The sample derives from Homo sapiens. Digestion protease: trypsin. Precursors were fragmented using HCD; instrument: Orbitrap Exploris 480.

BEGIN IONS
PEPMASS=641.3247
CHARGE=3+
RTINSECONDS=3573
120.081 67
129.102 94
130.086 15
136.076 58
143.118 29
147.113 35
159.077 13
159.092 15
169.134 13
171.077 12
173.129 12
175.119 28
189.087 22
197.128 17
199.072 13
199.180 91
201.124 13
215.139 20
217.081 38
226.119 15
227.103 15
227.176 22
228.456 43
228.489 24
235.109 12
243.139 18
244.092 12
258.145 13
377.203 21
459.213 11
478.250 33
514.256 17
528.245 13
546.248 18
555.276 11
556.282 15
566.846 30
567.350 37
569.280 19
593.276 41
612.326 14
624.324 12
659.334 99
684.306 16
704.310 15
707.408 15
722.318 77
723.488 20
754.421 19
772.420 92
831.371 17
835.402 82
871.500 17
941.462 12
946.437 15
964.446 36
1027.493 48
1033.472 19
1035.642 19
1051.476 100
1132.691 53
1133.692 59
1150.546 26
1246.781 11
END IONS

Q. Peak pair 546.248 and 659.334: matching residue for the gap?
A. Taking the difference yields 113.086, in agreement with leucine or isoleucine (L/I), residue mass 113.084.

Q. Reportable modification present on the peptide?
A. No, there is none to report.

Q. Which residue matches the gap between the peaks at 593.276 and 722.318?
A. Subtraction gives 129.042, which matches the residue mass of glutamate (E) (129.043).

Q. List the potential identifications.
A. NKESSLLVSELEDTTEK, high, 99%

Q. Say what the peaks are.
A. y1 = 147.113; y3 = 377.203; y4 = 478.250; y5 = 593.276; y6 = 722.318; y7 = 835.402; y8 = 964.446; y9 = 1051.476; y10 = 1150.546; b5 = 546.248; b6 = 659.334; b7 = 772.420; y1-H2O = 129.102; y1-NH3 = 130.086; y2-H2O = 258.145; y6-H2O = 704.310; y8-H2O = 946.437; y9-H2O = 1033.472; b2-NH3 = 226.119; b5-H2O = 528.245; int. SL-CO = 173.129; int. ES-CO = 189.087; int. ES-H2O = 199.072; int. LL-CO = 199.180; int. SL = 201.124; int. ES = 217.081; int. LL = 227.176
Further peaks fit a co-eluting peptide: AVPGTDLKIPVFDAGHER (3+, m/z 641.34): y1 = 175.119; y5 = 569.280; y6 = 684.306; y7 = 831.371; y9 = 1027.493